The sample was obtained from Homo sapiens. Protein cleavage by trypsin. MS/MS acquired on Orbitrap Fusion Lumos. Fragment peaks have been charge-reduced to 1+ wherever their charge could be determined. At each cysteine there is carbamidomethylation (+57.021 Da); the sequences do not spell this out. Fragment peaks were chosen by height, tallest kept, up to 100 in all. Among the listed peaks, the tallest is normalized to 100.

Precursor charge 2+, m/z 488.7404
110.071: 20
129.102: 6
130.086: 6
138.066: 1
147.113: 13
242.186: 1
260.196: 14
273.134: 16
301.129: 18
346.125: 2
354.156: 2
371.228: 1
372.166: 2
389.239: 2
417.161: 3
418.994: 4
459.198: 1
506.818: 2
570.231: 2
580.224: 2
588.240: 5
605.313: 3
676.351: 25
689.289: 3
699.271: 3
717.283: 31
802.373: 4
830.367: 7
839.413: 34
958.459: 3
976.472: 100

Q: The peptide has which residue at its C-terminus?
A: Residue: lysine (K).

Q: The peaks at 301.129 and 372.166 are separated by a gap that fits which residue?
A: The residue mass of alanine (A) is 71.037, which matches the gap of 71.037.

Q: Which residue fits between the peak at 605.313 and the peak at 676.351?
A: Observed 71.038, residue mass 71.037, matched to alanine (A).

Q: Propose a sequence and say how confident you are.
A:
* HYASEEIK (0.99)

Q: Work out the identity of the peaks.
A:
110.071	imm H
129.102	y1-H2O+
130.086	y1-NH3+
147.113	y1+
242.186	y2-H2O+
260.196	y2+
273.134	a2+
301.129	b2+
346.125	internal-SEE
354.156	b3-H2O+
371.228	y3-H2O+
372.166	b3+
389.239	y3+
417.161	internal-ASEE
459.198	b4+
570.231	b5-H2O+
588.240	b5+
605.313	y5+
676.351	y6+
689.289	a6+
699.271	b6-H2O+
717.283	b6+
802.373	a7+
830.367	b7+
839.413	y7+
976.472	prec+

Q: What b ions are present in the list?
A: b2, b3, b4, b5, b6 and b7.

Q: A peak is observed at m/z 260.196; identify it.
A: The annotation at m/z 260.196 is y2+, which stands for the last 2 residues (IK), charge 1+.

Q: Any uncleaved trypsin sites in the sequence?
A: No site was missed.

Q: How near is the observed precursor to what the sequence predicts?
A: The error is +0.1 ppm, given a calculated m/z of 488.7404.